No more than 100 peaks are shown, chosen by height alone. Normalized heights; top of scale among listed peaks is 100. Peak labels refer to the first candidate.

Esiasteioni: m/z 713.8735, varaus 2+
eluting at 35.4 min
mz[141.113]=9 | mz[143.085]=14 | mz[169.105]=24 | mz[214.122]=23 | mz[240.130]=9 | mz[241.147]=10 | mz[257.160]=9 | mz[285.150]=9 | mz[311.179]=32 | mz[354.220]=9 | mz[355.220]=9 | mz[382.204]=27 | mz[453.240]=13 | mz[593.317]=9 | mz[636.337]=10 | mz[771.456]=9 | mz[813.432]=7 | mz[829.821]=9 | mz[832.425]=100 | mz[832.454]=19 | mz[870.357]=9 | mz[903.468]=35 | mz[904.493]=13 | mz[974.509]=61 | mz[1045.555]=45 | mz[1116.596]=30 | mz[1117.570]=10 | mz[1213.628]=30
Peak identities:
| m/z | ion |
|---|---|
| 214.122 | b3 |
| 382.204 | b5 |
| 453.240 | b6 |
| 832.425 | y8 |
| 903.468 | y9 |
| 974.509 | y10 |
| 1045.555 | y11 |
| 1116.596 | y12 |
| 1213.628 | y13 |
Top candidate: AAAPAAAAPVFAAGDR (confidence 90%)
PTMs: none | Calculated monoisotopic mass: 1425.7365 Da | Share of listed intensity explained: 62% | Backbone bonds with an ion: 6 of 15 | Precursor neutral mass: 1425.732 Da

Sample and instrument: Proteolysis was carried out with trypsin. Instrument | Orbitrap Fusion.